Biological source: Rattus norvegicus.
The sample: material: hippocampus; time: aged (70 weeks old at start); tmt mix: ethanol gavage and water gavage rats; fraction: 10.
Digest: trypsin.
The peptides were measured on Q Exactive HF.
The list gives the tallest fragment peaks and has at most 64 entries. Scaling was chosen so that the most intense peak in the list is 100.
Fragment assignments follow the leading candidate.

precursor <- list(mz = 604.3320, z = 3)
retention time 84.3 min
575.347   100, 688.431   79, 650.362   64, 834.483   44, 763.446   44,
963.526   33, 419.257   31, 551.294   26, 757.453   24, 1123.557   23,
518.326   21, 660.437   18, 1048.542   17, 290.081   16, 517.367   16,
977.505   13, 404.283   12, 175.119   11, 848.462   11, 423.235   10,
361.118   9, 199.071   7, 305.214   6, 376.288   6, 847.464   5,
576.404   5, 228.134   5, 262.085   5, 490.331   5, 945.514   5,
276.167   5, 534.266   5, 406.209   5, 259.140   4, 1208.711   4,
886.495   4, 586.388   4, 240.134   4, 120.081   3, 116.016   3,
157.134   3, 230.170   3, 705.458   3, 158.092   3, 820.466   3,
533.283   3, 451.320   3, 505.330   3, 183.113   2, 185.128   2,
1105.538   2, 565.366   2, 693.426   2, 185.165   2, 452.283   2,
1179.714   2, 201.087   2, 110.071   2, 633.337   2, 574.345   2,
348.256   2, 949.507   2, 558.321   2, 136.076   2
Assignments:
- 175.119: y1
- 276.167: y2
- 423.235: y3
- 551.294: y4
- 650.362: y5
- 763.446: y6
- 834.483: y7
- 963.526: y8
- 1123.557: y9
- 419.257: b1
- 518.326: b2
- 575.347: b3
- 688.431: b4
- 848.462: b5
- 977.505: b6
- 1048.542: b7
- 158.092: y1-NH3
- 259.140: y2-NH3
- 406.209: y3-NH3
- 533.283: y4-H2O
- 534.266: y4-NH3
- 633.337: y5-NH3
- 945.514: y8-H2O
- 1105.538: y9-H2O
- 558.321: b3-NH3
- 490.331: a2
- 660.437: a4
- 820.466: a5
- 949.507: a6
- 157.134: AI-CO internal
- 185.128: AI internal
- 201.087: EA internal
- 228.134: VQ internal
- 262.085: C[Carbamidomethyl]E-CO internal
- 290.081: C[Carbamidomethyl]E internal
- 361.118: C[Carbamidomethyl]EA internal
- 120.081: F immonium
- 305.214: whole tag
Sequences that fit:
- [TMTpro]-NVGLC[Carbamidomethyl]EAIVQFTR | firm
PTMs: a TMTpro tag on the N-terminus and carbamidomethylation on C5
Formula: C73[13C]7H132N20[15N]2O23S
Calculated monoisotopic mass: 1809.9732 Da
Matched intensity: 83%
Bonds covered: 12 of 12
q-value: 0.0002
Source protein: CCZ1 homolog, vacuolar protein trafficking and biogenesis associated (Ccz1, A0A0G2JUB1)
Taxon: Rattus norvegicus